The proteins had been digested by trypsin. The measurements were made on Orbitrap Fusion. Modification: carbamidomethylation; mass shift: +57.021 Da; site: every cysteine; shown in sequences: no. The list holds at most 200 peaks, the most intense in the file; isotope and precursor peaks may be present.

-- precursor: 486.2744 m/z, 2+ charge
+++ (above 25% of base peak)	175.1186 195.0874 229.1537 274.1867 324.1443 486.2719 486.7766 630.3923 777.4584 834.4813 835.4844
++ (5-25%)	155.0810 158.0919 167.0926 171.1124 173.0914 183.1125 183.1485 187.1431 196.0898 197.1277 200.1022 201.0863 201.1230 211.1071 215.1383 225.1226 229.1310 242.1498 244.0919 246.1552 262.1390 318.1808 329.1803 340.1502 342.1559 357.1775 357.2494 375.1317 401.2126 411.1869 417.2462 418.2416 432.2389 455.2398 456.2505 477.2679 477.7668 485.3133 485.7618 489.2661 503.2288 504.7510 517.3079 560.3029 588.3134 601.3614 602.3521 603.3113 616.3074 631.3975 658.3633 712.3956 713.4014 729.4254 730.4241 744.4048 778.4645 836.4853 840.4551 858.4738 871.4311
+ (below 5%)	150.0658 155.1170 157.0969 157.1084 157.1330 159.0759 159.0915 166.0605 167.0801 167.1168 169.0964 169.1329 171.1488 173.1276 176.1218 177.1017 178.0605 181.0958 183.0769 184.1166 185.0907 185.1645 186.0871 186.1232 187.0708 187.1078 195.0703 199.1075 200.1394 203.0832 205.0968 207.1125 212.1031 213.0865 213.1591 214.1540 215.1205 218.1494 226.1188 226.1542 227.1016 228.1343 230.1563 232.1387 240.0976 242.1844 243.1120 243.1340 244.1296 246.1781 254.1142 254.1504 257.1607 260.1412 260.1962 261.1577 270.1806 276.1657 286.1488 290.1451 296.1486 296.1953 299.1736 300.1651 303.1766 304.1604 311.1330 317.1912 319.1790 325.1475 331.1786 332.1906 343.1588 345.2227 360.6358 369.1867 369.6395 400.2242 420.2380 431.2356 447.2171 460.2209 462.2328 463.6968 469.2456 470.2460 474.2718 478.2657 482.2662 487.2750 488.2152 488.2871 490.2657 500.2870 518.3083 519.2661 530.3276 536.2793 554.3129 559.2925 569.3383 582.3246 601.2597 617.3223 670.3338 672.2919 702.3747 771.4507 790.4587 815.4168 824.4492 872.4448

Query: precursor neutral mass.
970.534 Da, found by subtracting 1.00728 from the m/z and multiplying the difference by 2.

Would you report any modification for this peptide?
No.

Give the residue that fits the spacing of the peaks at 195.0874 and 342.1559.
It works out to 147.0685, which fits phenylalanine (F) (residue mass 147.0684).

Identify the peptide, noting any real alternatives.
1. HGFLVTAAR, 99%

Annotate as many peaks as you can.
- TA-H2O internal, 155.0810
- y1-H2O+, 157.1084
- y1-NH3+, 158.0919
- a2+, 167.0926
- TA internal, 173.0914
- VT-CO internal, 173.1276
- y1+, 175.1186
- y1+ 13C, 176.1218
- GF-CO internal, 177.1017
- VT-H2O internal, 183.1125
- VT-H2O internal 13C, 184.1166
- LV-CO internal, 185.1645
- b2+, 195.0874
- b2+ 13C, 196.0898
- VT internal, 201.1230
- GF internal, 205.0968
- LV internal, 213.1591
- TAA-H2O internal, 226.1188
- y2-NH3+, 229.1310
- TAA internal, 244.1296
- y2+, 246.1552
- FL internal, 261.1577
- y3-NH3+, 300.1651
- y3+, 317.1912
- GFL internal, 318.1808
- b6-H2O++, 319.1790
- b3-H2O+, 324.1443
- b3-H2O+ 13C, 325.1475
- b3+, 342.1559
- b3+ 13C, 343.1588
- y4-NH3+, 401.2126
- GFLV internal, 417.2462
- y4+, 418.2416
- b4+, 455.2398
- p-H2O++, 477.2679
- p-H2O++ 13C, 477.7668
- p-H2O++ 13C2, 478.2657
- p++, 486.2719
- p++ 13C, 486.7766
- p++ 13C2, 487.2750
- y5-NH3+, 500.2870
- y5+, 517.3079
- y5+ 13C, 518.3083
- b5+, 554.3129
- y6+, 630.3923
- y6+ 13C, 631.3975
- y7+, 777.4584
- y7+ 13C, 778.4645
- y8+, 834.4813
- y8+ 13C, 835.4844
- y8+ 13C2, 836.4853
Probable co-eluting peptide: KMAGDIKPL [z=2] - y2+ 229.1537, b2+ 260.1412, b3+ 331.1786, y3+ 357.2494, b5+ 503.2288, b6+ 616.3074, b7+ 744.4048